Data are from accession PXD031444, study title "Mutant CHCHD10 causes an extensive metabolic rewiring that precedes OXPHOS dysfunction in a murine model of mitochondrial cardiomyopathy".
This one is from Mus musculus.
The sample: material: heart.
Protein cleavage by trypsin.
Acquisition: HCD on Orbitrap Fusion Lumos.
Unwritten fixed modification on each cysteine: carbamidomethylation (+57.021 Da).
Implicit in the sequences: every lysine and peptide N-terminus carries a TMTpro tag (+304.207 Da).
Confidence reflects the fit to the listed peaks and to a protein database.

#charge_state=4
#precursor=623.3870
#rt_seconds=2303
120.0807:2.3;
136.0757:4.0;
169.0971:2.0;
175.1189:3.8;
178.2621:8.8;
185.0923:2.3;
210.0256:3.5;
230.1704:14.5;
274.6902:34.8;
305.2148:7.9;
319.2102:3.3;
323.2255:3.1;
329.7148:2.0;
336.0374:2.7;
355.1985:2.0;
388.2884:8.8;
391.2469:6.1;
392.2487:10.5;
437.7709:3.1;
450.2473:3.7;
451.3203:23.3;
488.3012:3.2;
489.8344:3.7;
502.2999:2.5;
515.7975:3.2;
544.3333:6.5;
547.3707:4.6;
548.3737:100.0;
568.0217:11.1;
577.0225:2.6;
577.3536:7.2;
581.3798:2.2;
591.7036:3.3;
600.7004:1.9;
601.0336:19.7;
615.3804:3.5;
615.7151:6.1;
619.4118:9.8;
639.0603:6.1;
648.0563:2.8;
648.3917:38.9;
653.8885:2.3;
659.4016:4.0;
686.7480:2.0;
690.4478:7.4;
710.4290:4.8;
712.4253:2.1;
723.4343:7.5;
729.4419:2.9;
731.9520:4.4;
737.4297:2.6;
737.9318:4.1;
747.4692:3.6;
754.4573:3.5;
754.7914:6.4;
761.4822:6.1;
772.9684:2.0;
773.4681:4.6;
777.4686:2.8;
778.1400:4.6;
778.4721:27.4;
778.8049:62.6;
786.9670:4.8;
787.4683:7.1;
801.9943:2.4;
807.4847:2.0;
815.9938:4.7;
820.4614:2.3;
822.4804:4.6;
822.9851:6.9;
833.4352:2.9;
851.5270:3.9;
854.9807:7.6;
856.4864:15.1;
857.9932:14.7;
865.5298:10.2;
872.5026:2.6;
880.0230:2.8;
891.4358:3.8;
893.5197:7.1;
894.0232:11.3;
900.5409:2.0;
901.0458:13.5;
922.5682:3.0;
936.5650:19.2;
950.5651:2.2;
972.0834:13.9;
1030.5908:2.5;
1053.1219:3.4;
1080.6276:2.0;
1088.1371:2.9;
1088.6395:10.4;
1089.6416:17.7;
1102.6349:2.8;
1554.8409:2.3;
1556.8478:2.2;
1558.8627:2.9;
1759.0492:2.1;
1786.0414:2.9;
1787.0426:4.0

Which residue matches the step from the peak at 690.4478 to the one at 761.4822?
The residue matching the gap of 71.0344 is alanine (A), residue mass 71.0371.

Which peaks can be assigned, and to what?
169.0971 -> PA internal, 274.6902 -> y(2)++, 305.2148 -> intact tag, 451.3203 -> y(1), 488.3012 -> b(7)+++, 515.7975 -> b(6)++, 544.3333 -> b(9)+++, 548.3737 -> y(2), 577.3536 -> b(10)+++, 601.0336 -> b(11)+++, 619.4118 -> y(3), 648.3917 -> b(13)+++, 659.4016 -> y(13)+++, 690.4478 -> y(4), 723.4343 -> b(7)-NH3++, 731.9520 -> b(7)++, 761.4822 -> y(5), 807.4847 -> b(9)-NH3++, 815.9938 -> b(9)++, 865.5298 -> b(10)++, 901.0458 -> b(11)++, 936.5650 -> b(12)++, 972.0834 -> b(13)++, 1030.5908 -> b(6)

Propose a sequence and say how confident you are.
1. PITREEKPAVAAAPK (confidence 0.99)

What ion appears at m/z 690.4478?
mz=690.4478; ion=y(4); description=the last 4 residues (AAPK), charge 1+

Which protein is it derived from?
Alpha-crystallin B chain (Cryab, P23927), residues 160 to 174.